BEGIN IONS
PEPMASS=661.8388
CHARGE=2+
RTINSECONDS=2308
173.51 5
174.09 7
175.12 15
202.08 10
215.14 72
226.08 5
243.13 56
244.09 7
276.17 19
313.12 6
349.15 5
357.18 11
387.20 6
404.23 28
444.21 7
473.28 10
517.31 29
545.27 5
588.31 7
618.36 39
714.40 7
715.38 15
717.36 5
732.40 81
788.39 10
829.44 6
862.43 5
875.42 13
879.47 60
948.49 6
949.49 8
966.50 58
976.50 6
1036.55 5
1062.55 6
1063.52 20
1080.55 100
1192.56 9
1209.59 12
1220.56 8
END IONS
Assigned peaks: y1 175.12, y2 276.17, y3 404.23, y4 517.31, y5 618.36, y6 732.40, y7 879.47, y8 966.50, y9 1080.55, y10 1209.59, b2 243.13, b3 357.18, b4 444.21, y3-NH3 387.20, y6-H2O 714.40, y6-NH3 715.38, y8-H2O 948.49, y9-H2O 1062.55, y9-NH3 1063.52, y10-NH3 1192.56, a2 215.14, internal NS-CO 174.09, internal NS 202.08, internal EN-H2O 226.08, internal EN 244.09, internal NSF 349.15
Peptide call: LENSFNTLQTR
Assignment confidence: 0.99
Runners-up: none
Modifications: none; Chemical formula: C56H91N17O20; Explained intensity: 88%; Protein match: F-actin cross-linking protein (MEDL_7186, A0A8S3Q5J1); Organism: Mytilus edulis; Residues whose order the peaks leave open: none

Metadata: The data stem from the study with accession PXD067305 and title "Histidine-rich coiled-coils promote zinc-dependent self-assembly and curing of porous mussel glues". The sample originates from Mytilus edulis. Digestion protease: trypsin. Run on Orbitrap Fusion.